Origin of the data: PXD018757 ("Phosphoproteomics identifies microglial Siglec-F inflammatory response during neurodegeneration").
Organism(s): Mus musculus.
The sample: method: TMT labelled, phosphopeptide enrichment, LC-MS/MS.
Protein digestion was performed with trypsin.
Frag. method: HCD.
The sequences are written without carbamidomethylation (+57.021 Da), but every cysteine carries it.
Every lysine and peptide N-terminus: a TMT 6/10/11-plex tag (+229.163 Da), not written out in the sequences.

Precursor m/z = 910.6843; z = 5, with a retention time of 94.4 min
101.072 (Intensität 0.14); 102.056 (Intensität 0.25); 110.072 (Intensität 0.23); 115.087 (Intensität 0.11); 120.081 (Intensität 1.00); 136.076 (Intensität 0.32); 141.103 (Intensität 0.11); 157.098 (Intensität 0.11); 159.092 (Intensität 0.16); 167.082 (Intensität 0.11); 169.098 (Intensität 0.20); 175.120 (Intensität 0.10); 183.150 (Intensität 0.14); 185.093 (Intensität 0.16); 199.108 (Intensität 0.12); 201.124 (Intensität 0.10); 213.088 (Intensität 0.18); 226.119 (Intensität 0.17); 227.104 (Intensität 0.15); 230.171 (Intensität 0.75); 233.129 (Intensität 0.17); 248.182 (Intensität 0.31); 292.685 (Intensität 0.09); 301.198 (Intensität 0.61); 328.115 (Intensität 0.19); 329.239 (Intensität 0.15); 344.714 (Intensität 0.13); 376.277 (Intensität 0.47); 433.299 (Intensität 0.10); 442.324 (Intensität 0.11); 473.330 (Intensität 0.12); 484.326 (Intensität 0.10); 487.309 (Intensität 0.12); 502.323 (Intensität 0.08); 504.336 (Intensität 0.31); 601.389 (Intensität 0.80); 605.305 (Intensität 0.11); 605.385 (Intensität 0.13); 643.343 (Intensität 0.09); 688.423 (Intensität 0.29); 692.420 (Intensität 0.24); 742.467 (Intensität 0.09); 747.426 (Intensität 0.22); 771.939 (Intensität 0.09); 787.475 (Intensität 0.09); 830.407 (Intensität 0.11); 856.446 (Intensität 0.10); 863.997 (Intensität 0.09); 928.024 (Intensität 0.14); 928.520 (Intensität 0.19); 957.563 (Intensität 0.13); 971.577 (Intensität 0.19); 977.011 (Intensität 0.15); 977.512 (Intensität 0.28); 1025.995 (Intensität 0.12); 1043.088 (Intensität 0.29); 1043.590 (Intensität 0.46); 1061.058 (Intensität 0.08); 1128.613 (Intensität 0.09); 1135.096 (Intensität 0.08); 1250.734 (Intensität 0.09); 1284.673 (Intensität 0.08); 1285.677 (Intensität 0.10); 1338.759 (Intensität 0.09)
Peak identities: 376.277 -> y1, 504.336 -> y2, 601.389 -> y3, 301.198 -> y3²⁺, 688.423 -> y4, 344.714 -> y4²⁺, 1128.613 -> y8, 1338.759 -> y10, 1043.088 -> y14²⁺, 329.239 -> b1, 442.324 -> b2, 605.385 -> b3, 692.420 -> b4, 1025.995 -> b16²⁺, 487.309 -> y2-NH3, 292.685 -> y3-NH3²⁺, 971.577 -> b7-H3PO4, 977.011 -> b16-H3PO4²⁺, 1061.058 -> b18-H3PO4²⁺, 141.103 -> int(PA-CO), 157.098 -> int(SP-CO), 167.082 -> int(SP-H2O), 169.098 -> int(PA), 185.093 -> int(SP), 199.108 -> int(EP-CO), 201.124 -> int(IS), 213.088 -> int(PD), 226.119 -> int(PQ), 227.104 -> int(EP), 328.115 -> int(PDD), 605.305 -> int(PGHALE), 747.426 -> int(PYEK), 957.563 -> int(PYEKPL), 101.072 -> imm(Q), 102.056 -> imm(E), 110.072 -> imm(H), 120.081 -> imm(F), 136.076 -> imm(Y), 230.171 -> cleaved tag, 977.512 -> b16-H3PO4²⁺+i, 1043.590 -> y14²⁺+i
Possible identities:
  VLYSPIS(+79.97)PLS(+79.97)PGHALEPAFVPYEKPLPDDISPQK (prob. 90%)
Modified residues: phosphorylation on S7 and phosphorylation on S10 | Calculated mass: 4548.3607 Da | Cleavages seen: 12 of 33 | Protein's organism: Mus musculus | Order not shown by the fragments: P5-E16, P17-V20, P21-K24, P25-L26, P27-I30